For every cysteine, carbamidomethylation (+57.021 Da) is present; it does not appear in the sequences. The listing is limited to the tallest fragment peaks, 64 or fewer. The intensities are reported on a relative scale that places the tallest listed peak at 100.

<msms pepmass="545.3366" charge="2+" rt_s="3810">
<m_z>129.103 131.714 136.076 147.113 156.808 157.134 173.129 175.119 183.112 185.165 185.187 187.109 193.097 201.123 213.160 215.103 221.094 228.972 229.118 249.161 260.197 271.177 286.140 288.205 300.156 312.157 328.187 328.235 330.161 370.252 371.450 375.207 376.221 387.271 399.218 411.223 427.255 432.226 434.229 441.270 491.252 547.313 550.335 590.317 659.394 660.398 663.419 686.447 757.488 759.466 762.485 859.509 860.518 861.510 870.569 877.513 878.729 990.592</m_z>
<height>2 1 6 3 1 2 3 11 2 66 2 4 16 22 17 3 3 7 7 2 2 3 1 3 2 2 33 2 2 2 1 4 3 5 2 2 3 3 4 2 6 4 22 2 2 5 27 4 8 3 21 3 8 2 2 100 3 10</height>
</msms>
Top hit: VIDVLYVIR
Certainty: 0.99
Runners-up: n/a
PTMs: none; Molecular formula: C52H88N12O13; Monoisotopic mass: 1088.6594 Da; Precursor error: -0.7 ppm; Matched intensity: 76%; Measured neutral mass: 1088.659 Da; Residues the ladder does not order: none
Peak assignments: 175.119 y1, 288.205 y2, 387.271 y3, 550.335 y4, 663.419 y5, 762.485 y6, 877.513 y7, 990.592 y8, 213.160 b2, 328.187 b3, 427.255 b4, 271.177 y2-NH3, 859.509 y7-H2O, 185.165 a2, 187.109 int DV-CO, 201.123 int ID-CO, 215.103 int DV, 229.118 int ID, 376.221 int VLY, 441.270 int IDVL, 491.252 int DVLY, 136.076 Y immonium

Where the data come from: Sample conditions: organism: Metallosphaera javensis; material: whole cells; treatment: none (host monoculture). enzyme=trypsin. Acquisition: HCD on Orbitrap Exploris 480.